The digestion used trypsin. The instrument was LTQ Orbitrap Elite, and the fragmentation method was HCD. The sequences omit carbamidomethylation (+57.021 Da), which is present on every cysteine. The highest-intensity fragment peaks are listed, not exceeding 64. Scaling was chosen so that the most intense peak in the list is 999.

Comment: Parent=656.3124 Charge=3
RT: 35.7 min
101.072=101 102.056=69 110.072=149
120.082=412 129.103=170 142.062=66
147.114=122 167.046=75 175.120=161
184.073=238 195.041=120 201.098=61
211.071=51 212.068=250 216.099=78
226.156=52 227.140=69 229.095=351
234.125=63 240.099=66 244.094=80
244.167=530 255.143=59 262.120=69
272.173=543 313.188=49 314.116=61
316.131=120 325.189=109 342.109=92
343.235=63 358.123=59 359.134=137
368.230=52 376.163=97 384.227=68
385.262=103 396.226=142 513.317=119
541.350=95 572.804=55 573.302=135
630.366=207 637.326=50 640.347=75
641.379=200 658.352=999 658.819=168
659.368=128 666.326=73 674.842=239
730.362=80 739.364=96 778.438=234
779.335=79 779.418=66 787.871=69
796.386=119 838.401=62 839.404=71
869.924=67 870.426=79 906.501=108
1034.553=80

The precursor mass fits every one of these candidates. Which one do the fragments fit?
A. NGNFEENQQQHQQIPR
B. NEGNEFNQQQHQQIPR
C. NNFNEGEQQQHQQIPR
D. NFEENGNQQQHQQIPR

Best fit: C
How many b and y ions match? 8 for A, 9 for B, 14 for C and 9 for D.

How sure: 0.99
Fragment matches:
y(1): 175.120
y(2): 272.173
y(3): 385.262
y(4): 513.317
y(5): 641.379
y(6): 778.438
y(7): 906.501
y(8): 1034.553
y(11)++: 674.842
y(12)++: 739.364
y(13)++: 796.386
y(14)++: 869.924
b(2): 229.095
b(3): 376.163
y(2)-NH3: 255.143
y(3)-NH3: 368.230
y(9)-NH3++: 573.302
y(10)-H2O++: 637.326
y(11)-NH3++: 666.326
y(12)-H2O++: 730.362
y(13)-NH3++: 787.871
b(2)-NH3: 212.068
b(3)-NH3: 359.134
a(2): 201.098
internal NE-CO: 216.099
internal NF-CO: 234.125
internal NE: 244.094
internal NF: 262.120
immonium Q: 101.072
immonium E: 102.056
immonium H: 110.072
immonium F: 120.082
y(14)++ M+1: 870.426